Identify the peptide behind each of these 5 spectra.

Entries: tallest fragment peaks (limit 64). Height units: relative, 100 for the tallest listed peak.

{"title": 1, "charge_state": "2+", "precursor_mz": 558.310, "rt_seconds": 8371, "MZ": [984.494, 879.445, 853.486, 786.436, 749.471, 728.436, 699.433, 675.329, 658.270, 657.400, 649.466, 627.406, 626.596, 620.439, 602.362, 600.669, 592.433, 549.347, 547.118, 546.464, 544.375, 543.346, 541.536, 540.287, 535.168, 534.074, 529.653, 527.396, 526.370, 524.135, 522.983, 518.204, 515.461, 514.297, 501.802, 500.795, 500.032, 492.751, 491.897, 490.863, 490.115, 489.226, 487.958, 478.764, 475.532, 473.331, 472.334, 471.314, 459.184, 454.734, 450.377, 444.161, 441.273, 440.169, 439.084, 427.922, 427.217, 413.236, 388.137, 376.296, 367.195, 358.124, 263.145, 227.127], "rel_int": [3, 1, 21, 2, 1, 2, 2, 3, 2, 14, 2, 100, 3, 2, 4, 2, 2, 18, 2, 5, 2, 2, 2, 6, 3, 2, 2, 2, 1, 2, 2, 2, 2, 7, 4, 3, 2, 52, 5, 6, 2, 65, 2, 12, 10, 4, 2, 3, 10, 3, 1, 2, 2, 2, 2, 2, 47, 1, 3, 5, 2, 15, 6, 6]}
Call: (tmt)-HFLPEML
ID confidence: 85%
Lower-ranked matches: none in contention
Interpreted peaks:
263.145 y2+
489.226 y4+
492.751 b6++
514.297 b2+
627.406 b3+
853.486 b5+
984.494 b6+

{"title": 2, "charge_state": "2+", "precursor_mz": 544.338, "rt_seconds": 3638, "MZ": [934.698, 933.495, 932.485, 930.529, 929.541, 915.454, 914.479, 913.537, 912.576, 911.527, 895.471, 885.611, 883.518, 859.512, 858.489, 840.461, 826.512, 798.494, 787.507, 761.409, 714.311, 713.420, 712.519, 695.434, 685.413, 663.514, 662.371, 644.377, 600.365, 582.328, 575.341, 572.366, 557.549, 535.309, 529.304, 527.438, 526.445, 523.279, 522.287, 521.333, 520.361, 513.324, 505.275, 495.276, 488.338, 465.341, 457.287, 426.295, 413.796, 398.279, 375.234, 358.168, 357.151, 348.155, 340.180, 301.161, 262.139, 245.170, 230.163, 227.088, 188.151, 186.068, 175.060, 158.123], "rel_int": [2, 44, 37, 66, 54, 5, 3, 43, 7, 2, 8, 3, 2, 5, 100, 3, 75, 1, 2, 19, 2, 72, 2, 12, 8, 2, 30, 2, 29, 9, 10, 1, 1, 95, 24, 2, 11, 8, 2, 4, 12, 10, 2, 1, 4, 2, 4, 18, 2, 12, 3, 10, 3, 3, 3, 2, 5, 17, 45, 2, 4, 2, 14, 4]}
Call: (tmt)-PVSSILSR
ID confidence: 99%
Lower-ranked matches: none in contention
Interpreted peaks:
262.139 y2+
375.234 y3+
398.279 a2+
426.295 b2+
488.338 y4+
513.324 b3+
535.309 precursor-H2O++
575.341 y5+
582.328 b4-H2O+
600.365 b4+
644.377 y6-H2O+
662.371 y6+
695.434 b5-H2O+
713.420 b5+
826.512 b6+
913.537 b7+

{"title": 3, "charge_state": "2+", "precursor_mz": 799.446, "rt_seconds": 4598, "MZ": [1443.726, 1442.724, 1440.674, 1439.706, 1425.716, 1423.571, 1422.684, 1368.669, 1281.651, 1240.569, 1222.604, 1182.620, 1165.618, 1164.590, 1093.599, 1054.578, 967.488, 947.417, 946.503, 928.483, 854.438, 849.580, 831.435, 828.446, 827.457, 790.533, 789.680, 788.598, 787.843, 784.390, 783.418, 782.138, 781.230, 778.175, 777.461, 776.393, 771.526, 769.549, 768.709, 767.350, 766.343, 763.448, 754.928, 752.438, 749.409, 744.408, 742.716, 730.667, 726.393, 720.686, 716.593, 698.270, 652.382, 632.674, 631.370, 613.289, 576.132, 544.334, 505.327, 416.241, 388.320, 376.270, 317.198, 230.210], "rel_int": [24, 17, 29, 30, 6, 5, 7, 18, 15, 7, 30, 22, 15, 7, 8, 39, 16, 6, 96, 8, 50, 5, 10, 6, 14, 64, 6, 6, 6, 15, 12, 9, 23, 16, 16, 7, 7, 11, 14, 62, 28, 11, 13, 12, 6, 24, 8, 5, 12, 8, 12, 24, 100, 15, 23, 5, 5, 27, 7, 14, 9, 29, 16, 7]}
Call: (tmt)-SVQSISDFEK(tmt)
ID confidence: 99%
Lower-ranked matches: none in contention
Interpreted peaks:
317.198 b1+
376.270 y1+
505.327 y2+
544.334 b3+
631.370 b4+
652.382 y3+
749.409 y4-H2O+
854.438 y5+
928.483 b7-H2O+
946.503 b7+
1054.578 y7+
1093.599 b8+
1164.590 y8-H2O+
1165.618 y8-NH3+
1182.620 y8+
1222.604 b9+
1281.651 y9+

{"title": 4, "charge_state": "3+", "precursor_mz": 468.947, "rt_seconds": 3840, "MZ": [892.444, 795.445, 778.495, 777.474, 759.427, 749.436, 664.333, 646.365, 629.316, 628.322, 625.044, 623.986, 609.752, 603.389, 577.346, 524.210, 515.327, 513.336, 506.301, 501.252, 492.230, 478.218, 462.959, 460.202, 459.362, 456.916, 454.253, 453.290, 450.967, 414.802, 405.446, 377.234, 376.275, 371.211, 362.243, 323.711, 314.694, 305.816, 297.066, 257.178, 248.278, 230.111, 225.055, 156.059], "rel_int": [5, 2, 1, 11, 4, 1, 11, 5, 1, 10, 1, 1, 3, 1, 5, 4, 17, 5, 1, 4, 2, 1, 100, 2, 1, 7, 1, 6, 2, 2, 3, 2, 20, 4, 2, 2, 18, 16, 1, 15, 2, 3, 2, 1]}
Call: (tmt)-FTVSLN(deam)HK(tmt)
ID confidence: 98%
Lower-ranked matches: none in contention
Interpreted peaks:
257.178 y2++
314.694 y3++
376.275 y1+
377.234 b1+
462.959 precursor-H2O+++
506.301 y7-NH3++
513.336 y2+
577.346 b3+
646.365 b4-H2O+
777.474 b5+

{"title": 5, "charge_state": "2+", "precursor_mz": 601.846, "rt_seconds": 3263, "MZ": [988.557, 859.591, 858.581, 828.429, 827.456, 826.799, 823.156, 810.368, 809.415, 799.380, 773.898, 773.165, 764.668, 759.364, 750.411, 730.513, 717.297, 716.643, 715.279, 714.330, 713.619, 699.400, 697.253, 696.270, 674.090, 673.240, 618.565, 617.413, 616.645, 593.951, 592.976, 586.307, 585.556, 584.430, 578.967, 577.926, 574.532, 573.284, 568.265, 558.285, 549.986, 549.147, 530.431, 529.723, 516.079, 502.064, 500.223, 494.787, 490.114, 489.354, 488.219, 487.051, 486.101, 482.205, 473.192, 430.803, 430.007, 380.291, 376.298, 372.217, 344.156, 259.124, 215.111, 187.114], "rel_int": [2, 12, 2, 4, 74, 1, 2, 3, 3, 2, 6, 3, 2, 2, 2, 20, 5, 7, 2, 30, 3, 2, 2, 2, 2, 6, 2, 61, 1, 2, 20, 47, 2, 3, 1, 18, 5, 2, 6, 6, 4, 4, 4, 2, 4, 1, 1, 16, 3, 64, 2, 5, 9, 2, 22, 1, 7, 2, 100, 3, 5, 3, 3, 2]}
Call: DVEELQLK(tmt)
ID confidence: 98%
Lower-ranked matches: none in contention
Interpreted peaks:
187.114 a2+
215.111 b2+
344.156 b3+
473.192 b4+
489.354 y2+
494.787 y6++
568.265 b5-H2O+
617.413 y3+
714.330 b6+
730.513 y4+
809.415 b7-H2O+
810.368 b7-NH3+
988.557 y6+

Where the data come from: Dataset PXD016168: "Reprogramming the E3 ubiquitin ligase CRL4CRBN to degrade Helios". The sample under study is from Homo sapiens. The digesting enzyme was trypsin. Instrument: Orbitrap Fusion Lumos (fragmentation by CID).